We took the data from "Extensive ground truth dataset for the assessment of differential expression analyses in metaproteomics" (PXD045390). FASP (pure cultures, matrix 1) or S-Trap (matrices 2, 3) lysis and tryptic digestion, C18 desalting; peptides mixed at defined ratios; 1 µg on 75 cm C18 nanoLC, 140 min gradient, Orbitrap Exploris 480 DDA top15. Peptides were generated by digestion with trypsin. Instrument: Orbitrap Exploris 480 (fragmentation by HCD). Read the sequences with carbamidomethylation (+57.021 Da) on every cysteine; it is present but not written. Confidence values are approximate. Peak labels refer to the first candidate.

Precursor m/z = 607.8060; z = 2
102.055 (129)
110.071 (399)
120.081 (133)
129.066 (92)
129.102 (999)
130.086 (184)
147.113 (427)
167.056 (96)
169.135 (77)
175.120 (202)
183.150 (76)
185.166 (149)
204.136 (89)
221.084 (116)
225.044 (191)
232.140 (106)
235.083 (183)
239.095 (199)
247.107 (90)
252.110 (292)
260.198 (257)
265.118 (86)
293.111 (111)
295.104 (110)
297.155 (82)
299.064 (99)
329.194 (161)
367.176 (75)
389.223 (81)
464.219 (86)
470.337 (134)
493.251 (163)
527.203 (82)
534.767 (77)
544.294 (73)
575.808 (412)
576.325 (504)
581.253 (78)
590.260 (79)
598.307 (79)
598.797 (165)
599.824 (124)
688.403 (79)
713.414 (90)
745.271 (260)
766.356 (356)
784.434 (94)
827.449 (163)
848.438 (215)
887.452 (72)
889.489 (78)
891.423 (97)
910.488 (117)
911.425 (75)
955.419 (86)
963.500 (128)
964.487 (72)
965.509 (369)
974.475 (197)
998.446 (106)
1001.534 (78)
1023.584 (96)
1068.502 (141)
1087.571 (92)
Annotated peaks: 147.113 y1 | 260.198 y2 | 470.337 y4 | 688.403 y6 | 848.438 y7 | 493.251 y8²⁺ | 129.066 b2 | 367.176 b4 | 527.203 b5 | 745.271 b7 | 955.419 b9 | 1068.502 b10 | 129.102 y1-H2O | 130.086 y1-NH3 | 534.767 y9-H2O²⁺ | 575.808 p-CH4SO²⁺ | 598.797 p-H2O²⁺ | 110.071 immonium H
Peptide call: AGTHCAM[Oxidation]PLLK [high]
Formula: C51H87N15O15S2 | Precursor mass error: +2.2 ppm | Share of listed intensity explained: 41% | Cleavages seen: 7 of 10 | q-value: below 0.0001 | Precursor neutral mass: 1213.597 Da | Order not fixed by the main ion series: A1-G2, A6-M7, P8-L9